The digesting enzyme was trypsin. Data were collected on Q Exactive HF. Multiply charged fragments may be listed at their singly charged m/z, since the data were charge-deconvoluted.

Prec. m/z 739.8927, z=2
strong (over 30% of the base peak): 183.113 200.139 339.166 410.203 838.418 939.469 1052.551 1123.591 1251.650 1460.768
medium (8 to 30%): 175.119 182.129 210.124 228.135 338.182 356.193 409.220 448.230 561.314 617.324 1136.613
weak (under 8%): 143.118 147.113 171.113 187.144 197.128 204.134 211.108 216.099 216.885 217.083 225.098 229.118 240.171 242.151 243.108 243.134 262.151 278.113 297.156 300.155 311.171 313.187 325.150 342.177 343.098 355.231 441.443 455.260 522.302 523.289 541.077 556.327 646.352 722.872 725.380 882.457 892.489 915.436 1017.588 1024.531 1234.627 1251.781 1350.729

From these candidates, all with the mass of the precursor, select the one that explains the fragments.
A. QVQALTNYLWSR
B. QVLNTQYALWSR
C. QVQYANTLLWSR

Answer: A (QVQALTNYLWSR). Matched b and y ions by option: 12 for A, 9 for B and 9 for C.

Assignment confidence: near certain
Explained peaks: 175.12 (y1) | 262.15 (y2) | 448.23 (y3) | 561.31 (y4) | 838.42 (y6) | 939.47 (y7) | 1052.55 (y8) | 1123.59 (y9) | 1251.65 (y10) | 1350.73 (y11) | 228.14 (b2) | 356.19 (b3) | 1234.63 (y10-NH3) | 617.32 (y10-H2O(2+)) | 210.12 (b2-H2O) | 211.11 (b2-NH3) | 338.18 (b3-H2O) | 339.17 (b3-NH3) | 409.22 (b4-H2O) | 410.20 (b4-NH3) | 522.30 (b5-H2O) | 523.29 (b5-NH3) | 200.14 (a2) | 216.10 (int(TN)) | 278.11 (int(NY)) | 313.19 (int(QAL))